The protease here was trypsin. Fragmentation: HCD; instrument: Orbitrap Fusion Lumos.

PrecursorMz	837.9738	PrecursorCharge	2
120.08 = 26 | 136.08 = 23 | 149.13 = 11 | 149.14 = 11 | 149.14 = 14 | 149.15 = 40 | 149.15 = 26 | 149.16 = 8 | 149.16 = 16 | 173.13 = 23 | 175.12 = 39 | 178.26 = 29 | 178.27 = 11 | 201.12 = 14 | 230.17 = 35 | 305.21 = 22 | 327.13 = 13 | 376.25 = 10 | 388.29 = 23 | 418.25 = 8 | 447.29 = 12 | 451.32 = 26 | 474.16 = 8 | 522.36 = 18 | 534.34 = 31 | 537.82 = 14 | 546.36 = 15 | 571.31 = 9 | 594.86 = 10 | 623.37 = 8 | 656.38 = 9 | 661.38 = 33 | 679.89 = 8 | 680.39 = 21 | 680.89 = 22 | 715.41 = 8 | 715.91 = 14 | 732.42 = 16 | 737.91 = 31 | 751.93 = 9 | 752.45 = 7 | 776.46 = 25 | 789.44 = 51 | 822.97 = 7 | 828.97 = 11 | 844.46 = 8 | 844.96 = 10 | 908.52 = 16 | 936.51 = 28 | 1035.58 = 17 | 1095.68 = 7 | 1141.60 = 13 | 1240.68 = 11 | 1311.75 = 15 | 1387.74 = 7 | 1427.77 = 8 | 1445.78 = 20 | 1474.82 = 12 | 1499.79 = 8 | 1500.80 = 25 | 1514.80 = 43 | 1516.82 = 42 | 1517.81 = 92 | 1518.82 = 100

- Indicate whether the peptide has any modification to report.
  Yes, this peptide carries a TMTpro tag on K6.

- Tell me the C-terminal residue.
  Arginine, written R.

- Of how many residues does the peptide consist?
  Residue count: 11.

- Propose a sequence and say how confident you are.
  SLYSEK(+304.21)EVFIR (prob. 99%)

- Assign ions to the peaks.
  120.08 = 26 immonium F | 136.08 = 23 immonium Y | 149.13 = 11 unknown | 149.14 = 11 unknown | 149.14 = 14 unknown | 149.15 = 40 unknown | 149.15 = 26 unknown | 149.16 = 8 unknown | 149.16 = 16 unknown | 173.13 = 23 a2 | 175.12 = 39 y1 | 178.26 = 29 unknown | 178.27 = 11 unknown | 201.12 = 14 b2 | 230.17 = 35 unknown | 305.21 = 22 tag ion | 327.13 = 13 unknown | 376.25 = 10 unknown | 388.29 = 23 unknown | 418.25 = 8 y3-NH3 | 447.29 = 12 unknown | 451.32 = 26 unknown | 474.16 = 8 unknown | 522.36 = 18 unknown | 534.34 = 31 y4 | 537.82 = 14 unknown | 546.36 = 15 unknown | 571.31 = 9 b7^2+ | 594.86 = 10 unknown | 623.37 = 8 unknown | 656.38 = 9 y8^2+ | 661.38 = 33 unknown | 679.89 = 8 unknown | 680.39 = 21 unknown | 680.89 = 22 unknown | 715.41 = 8 unknown | 715.91 = 14 unknown | 732.42 = 16 unknown | 737.91 = 31 y9^2+ | 751.93 = 9 unknown | 752.45 = 7 unknown | 776.46 = 25 unknown | 789.44 = 51 unknown | 822.97 = 7 unknown | 828.97 = 11 precursor-H2O^2+ | 844.46 = 8 unknown | 844.96 = 10 unknown | 908.52 = 16 unknown | 936.51 = 28 unknown | 1035.58 = 17 unknown | 1095.68 = 7 y6 | 1141.60 = 13 b7 | 1240.68 = 11 b8 | 1311.75 = 15 y8 | 1387.74 = 7 b9 | 1427.77 = 8 unknown | 1445.78 = 20 unknown | 1474.82 = 12 y9 | 1499.79 = 8 unknown | 1500.80 = 25 unknown | 1514.80 = 43 unknown | 1516.82 = 42 unknown | 1517.81 = 92 unknown | 1518.82 = 100 unknown